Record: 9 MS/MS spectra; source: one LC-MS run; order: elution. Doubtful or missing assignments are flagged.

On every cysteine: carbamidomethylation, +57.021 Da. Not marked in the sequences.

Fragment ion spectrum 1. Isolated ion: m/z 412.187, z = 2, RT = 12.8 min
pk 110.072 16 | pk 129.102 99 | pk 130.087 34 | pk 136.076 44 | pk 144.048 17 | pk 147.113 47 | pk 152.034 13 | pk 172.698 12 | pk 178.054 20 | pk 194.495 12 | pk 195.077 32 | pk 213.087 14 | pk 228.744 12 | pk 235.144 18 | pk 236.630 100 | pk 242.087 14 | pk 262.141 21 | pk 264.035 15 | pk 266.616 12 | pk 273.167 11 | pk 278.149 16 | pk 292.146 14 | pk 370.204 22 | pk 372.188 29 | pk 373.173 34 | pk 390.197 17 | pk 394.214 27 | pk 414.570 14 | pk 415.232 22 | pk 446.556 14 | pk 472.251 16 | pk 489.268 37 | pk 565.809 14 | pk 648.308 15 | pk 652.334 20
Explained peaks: -
Match: no confident match
Precursor neutral mass: 822.359 Da

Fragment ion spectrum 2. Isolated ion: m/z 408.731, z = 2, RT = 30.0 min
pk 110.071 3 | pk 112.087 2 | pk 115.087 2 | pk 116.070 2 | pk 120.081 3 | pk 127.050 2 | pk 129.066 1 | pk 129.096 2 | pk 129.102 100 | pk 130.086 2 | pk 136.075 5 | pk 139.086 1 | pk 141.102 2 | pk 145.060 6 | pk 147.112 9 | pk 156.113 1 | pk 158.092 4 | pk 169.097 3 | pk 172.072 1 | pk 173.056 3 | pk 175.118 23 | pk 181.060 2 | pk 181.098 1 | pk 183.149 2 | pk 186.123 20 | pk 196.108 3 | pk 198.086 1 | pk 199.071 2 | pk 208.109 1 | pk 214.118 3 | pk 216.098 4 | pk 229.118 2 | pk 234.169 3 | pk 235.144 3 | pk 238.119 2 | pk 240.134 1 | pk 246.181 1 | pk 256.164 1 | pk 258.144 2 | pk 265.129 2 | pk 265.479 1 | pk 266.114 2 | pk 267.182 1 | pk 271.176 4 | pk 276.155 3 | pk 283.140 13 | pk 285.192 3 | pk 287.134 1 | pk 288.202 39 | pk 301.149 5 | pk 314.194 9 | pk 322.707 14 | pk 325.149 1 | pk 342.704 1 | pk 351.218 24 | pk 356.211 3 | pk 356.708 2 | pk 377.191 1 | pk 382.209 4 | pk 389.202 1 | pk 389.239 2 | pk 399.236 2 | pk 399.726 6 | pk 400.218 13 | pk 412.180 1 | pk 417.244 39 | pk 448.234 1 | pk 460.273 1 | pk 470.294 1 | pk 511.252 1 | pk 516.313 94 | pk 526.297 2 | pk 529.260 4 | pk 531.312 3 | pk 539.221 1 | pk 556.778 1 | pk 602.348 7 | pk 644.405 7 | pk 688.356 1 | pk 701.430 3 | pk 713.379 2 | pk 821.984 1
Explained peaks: 175.12: y1 | 288.20: y2 | 417.24: y3 | 516.31: y4 | 644.41: y5 | 322.71: y5++ | 701.43: y6 | 351.22: y6++ | 173.06: b2 | 301.15: b3 | 400.22: b4 | 529.26: b5 | 158.09: y1-NH3 | 271.18: y2-NH3 | 399.24: y3-H2O | 314.19: y5-NH3++ | 342.70: y6-NH3++ | 283.14: b3-H2O | 382.21: b4-H2O | 511.25: b5-H2O | 145.06: a2 | 399.73: prec-H2O++ | 186.12: int(GK) | 229.12: int(VE) | 285.19: int(GKV) | 470.29: int(KVEI) | 112.09: immonium R-NH3
Match: DGKVEIR, probability 90%
Backbone bonds with an ion: 6 of 6
Precursor neutral mass: 815.447 Da

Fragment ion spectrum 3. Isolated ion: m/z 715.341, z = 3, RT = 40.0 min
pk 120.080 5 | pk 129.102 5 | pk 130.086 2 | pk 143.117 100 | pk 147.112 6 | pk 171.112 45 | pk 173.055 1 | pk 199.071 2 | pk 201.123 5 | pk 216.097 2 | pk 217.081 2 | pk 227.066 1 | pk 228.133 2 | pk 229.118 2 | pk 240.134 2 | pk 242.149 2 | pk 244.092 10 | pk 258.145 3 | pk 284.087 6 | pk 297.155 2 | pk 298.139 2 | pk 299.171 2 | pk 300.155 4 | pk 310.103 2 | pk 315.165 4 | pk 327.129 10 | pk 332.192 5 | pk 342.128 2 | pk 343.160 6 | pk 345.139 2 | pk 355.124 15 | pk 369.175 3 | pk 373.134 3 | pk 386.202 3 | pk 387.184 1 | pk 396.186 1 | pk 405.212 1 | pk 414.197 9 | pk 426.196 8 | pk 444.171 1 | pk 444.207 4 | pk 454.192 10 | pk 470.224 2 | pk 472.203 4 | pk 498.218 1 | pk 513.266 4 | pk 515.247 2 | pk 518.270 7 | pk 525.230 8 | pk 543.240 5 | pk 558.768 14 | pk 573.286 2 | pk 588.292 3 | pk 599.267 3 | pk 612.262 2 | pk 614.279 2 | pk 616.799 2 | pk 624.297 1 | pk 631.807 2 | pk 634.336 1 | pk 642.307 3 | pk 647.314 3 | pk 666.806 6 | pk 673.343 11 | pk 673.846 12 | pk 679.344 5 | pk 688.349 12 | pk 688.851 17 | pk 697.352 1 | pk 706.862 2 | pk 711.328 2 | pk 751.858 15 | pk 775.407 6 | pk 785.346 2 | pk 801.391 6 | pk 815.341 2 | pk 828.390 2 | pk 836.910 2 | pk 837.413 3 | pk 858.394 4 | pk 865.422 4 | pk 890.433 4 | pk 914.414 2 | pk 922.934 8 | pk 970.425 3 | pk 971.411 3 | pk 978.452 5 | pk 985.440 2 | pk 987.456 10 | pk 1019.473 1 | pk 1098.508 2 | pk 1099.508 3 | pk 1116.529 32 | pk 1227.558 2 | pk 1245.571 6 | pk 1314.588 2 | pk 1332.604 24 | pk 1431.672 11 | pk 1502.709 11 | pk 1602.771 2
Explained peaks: 147.11: y1 | 332.19: y3 | 518.27: y4 | 647.31: y5 | 775.41: y6 | 890.43: y7 | 1019.47: y8 | 1116.53: y9 | 558.77: y9++ | 1245.57: y10 | 1332.60: y11 | 666.81: y11++ | 1431.67: y12 | 1502.71: y13 | 751.86: y13++ | 801.39: y14++ | 836.91: y15++ | 865.42: y16++ | 171.11: b2 | 300.16: b3 | 414.20: b4 | 129.10: y1-H2O | 130.09: y1-NH3 | 258.15: y2-NH3 | 315.17: y3-NH3 | 1099.51: y9-NH3 | 1227.56: y10-H2O | 614.28: y10-H2O++ | 1314.59: y11-H2O | 828.39: y15-NH3++ | 978.45: y18-NH3++ | 396.19: b4-H2O | 454.19: b5-NH3 | 525.23: b6-NH3 | 624.30: b7-NH3 | 143.12: a2 | 386.20: a4 | 199.07: int(SE-H2O) | 201.12: int(VE-CO) | 216.10: int(EN-CO) | 217.08: int(SE) | 228.13: int(GAV) | 229.12: int(VE) | 242.15: int(AVA) | 244.09: int(EN) | 299.17: int(GAVA) | 342.13: int(PED) | 343.16: int(VEN) | 387.18: int(AVSE) | 470.22: int(PEDK) | 599.27: int(PEDKE) | 785.35: int(PEDKEW) | 837.41: y15++ iso1
Match: AVENGAVAVSEPEDKEWGQK selected as M+1, probability 90%
Backbone bonds with an ion: 17 of 19
Precursor neutral mass: 2143.001 Da (M+1 peak)

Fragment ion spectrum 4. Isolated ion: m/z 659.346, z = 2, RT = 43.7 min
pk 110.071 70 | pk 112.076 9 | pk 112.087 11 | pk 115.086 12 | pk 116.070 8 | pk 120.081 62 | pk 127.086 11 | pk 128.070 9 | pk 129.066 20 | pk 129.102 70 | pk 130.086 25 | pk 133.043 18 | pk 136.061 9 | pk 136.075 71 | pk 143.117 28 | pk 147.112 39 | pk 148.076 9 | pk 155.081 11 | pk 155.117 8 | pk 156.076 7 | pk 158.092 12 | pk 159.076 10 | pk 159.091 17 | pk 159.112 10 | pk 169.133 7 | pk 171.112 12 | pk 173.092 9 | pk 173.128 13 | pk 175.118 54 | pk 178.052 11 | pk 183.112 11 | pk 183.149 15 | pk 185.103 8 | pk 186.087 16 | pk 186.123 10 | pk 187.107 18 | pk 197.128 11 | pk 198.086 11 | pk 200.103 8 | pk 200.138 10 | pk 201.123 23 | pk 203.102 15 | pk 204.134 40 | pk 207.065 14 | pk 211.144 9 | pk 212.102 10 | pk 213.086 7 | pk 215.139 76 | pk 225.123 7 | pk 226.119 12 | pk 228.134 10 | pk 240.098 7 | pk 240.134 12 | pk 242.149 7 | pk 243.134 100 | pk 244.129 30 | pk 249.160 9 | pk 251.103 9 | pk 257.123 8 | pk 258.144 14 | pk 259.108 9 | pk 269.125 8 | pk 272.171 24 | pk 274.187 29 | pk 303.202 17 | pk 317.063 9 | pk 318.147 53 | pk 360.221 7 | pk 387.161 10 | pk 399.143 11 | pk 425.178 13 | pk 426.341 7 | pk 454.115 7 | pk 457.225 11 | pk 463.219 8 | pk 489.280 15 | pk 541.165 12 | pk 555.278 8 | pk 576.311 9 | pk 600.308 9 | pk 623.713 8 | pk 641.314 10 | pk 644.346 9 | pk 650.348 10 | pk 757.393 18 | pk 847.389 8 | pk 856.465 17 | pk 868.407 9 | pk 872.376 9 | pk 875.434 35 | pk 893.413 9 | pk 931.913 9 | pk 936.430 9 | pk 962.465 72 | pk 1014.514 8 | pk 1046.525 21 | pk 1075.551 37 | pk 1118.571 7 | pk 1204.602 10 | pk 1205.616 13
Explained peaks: 147.11: y1 | 204.13: y2 | 303.20: y3 | 489.28: y4 | 576.31: y5 | 875.43: y8 | 962.47: y9 | 1075.55: y10 | 1204.60: y11 | 243.13: b2 | 129.10: y1-H2O | 130.09: y1-NH3 | 186.12: y2-H2O | 187.11: y2-NH3 | 225.12: b2-H2O | 215.14: a2 | 240.13: int(ISG-H2O) | 258.14: int(ISG) | 387.16: int(SGQN) | 159.09: immonium W | 1205.62: y11 iso1
Match: IEISGQNSWVGK, probability 99%
Backbone bonds with an ion: 9 of 11
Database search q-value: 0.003
Precursor neutral mass: 1316.677 Da

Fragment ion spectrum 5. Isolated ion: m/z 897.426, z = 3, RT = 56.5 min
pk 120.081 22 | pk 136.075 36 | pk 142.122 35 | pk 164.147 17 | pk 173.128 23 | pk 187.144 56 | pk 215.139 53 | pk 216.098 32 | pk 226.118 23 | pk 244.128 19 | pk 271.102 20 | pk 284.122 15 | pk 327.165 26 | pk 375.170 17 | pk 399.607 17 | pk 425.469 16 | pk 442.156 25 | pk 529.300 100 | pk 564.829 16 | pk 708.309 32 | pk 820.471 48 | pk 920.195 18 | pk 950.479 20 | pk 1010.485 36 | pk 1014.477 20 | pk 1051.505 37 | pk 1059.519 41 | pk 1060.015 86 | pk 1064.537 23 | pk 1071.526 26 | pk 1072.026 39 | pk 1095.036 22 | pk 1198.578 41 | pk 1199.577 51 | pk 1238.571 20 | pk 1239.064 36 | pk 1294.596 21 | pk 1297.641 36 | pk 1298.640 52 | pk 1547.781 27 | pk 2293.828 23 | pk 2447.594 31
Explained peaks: 1051.51: y9 | 1198.58: y10 | 1297.64: y11 | 1547.78: y13 | 1059.52: y18++ | 1095.04: y19++ | 1238.57: y22++ | 215.14: b2 | 1014.48: b19++ | 187.14: a2 | 226.12: int(APG) | 284.12: int(DAP) | 708.31: int(PGETWH) | 120.08: immonium F | 136.08: immonium Y | 1060.02: y18++ iso1 | 1199.58: y10 iso1 | 1239.06: y22++ iso1 | 1298.64: y11 iso1
Match: ITGDDAPGETWHIVFTTEGEVPYR, probability 90%
Backbone bonds with an ion: 8 of 23
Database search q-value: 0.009
Precursor neutral mass: 2689.256 Da

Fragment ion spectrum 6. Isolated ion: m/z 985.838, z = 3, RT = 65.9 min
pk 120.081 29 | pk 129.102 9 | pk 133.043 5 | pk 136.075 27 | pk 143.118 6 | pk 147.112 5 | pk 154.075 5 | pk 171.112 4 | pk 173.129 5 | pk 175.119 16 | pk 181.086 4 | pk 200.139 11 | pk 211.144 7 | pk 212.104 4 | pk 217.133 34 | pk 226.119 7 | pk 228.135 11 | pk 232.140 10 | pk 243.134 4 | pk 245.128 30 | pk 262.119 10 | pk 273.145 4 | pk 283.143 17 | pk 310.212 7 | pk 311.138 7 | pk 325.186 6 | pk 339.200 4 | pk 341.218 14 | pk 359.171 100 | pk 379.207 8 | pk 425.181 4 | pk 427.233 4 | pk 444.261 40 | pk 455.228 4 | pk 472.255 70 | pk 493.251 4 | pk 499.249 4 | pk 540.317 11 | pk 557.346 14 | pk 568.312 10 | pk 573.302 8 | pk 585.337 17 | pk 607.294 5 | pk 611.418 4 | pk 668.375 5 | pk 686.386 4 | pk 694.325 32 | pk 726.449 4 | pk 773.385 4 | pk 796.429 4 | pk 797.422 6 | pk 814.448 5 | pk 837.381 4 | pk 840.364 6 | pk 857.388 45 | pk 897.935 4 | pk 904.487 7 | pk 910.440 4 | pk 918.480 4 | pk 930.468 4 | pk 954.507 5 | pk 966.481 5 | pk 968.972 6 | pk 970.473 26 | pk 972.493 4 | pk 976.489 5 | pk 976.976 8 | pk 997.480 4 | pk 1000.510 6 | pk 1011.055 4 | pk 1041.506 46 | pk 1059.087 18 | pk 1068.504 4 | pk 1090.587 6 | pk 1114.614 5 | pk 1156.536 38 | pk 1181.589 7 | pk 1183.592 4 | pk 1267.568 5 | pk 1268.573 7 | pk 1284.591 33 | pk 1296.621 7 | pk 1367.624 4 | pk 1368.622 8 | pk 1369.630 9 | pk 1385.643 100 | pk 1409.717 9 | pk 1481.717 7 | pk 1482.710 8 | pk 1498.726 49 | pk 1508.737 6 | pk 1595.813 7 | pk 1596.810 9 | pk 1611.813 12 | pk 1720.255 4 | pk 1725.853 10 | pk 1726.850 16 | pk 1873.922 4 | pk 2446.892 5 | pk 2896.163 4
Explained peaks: -
Match: none found
Precursor neutral mass: 2954.492 Da

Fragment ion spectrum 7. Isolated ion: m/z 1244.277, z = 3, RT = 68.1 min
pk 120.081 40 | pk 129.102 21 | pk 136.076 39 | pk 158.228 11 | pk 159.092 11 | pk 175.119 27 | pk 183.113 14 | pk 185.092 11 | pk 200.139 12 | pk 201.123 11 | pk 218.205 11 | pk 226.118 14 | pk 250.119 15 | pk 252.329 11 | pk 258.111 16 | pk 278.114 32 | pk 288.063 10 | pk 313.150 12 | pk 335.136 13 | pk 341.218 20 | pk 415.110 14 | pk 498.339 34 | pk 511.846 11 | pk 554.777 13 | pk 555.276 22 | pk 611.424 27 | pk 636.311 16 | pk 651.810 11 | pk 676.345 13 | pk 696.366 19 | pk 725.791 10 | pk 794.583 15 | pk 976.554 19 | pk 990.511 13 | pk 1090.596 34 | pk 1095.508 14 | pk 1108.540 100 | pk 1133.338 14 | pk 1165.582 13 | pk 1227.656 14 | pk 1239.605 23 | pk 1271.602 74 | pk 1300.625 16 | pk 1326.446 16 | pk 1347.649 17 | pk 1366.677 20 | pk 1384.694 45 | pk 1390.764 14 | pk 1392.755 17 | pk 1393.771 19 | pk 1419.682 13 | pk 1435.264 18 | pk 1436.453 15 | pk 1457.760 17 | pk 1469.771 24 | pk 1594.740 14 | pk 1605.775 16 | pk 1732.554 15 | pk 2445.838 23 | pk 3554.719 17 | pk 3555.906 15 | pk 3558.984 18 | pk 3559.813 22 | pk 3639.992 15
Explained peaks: 175.12: y1 | 696.37: y6 | 1108.54: y9 | 554.78: y9++ | 1271.60: y10 | 636.31: y10++ | 1384.69: y11 | 278.11: b2 | 335.14: b3 | 1457.76: b13 | 1366.68: y11-H2O | 1419.68: y24-H2O++ | 250.12: a2 | 341.22: int(VLQ) | 120.08: immonium F | 136.08: immonium Y | 159.09: immonium W
Match: NYGLSVLQQHVAFFDLDDNGIIYPWETYSGLR, probability 70% / NYGLSVLQQHVAFFDIDDNGIIYPWETYSGLR, probability 20%
Mass alone cannot separate the I and L versions.
Precursor neutral mass: 3729.809 Da

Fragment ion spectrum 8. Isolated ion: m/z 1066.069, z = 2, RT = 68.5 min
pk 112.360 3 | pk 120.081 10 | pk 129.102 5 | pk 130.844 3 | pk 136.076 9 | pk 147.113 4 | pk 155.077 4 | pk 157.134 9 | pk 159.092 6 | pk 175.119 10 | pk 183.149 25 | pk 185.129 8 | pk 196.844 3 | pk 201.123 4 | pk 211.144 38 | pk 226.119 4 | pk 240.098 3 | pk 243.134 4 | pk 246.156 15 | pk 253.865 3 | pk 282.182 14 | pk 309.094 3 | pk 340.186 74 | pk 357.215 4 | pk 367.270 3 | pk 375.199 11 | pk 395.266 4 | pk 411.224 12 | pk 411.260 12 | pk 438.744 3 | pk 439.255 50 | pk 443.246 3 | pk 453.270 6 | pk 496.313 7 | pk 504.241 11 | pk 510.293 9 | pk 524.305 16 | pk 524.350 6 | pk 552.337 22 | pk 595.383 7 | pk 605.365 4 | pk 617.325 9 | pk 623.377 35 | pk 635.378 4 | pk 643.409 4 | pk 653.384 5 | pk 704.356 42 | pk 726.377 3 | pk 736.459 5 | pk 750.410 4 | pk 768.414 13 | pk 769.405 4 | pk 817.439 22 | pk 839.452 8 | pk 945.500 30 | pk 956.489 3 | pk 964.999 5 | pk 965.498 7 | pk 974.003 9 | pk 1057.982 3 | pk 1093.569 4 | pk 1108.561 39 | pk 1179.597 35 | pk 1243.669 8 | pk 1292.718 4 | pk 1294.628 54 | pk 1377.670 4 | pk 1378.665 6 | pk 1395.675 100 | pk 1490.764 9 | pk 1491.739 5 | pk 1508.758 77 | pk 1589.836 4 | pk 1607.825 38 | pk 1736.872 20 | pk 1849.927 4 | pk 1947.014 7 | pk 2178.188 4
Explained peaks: -
Match: none found
Precursor neutral mass: 2130.123 Da

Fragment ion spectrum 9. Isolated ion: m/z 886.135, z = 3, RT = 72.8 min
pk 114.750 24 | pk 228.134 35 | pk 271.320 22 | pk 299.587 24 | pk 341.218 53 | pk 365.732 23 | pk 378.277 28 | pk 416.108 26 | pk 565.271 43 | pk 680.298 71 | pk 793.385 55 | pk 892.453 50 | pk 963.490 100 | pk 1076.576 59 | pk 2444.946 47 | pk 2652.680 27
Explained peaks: 565.27: y4 | 680.30: y5 | 793.39: y6 | 892.45: y7 | 963.49: y8 | 1076.58: y9 | 228.13: b2 | 341.22: b3
Match: LNLVSNAQGEVVENLLAVLDNFER, probability 90%
Backbone bonds with an ion: 8 of 23
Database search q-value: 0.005
Precursor neutral mass: 2655.383 Da

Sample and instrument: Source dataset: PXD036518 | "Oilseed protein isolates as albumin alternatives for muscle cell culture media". Sample conditions: organism: Brassica napus; material: rapeseed protein isolate; extract: alkaline extraction, acid precipitation, soluble at pH 7.2, ultrafiltration 3 kDa. The protein sample was treated with trypsin for digestion. Instrument: Orbitrap Exploris 480, HCD.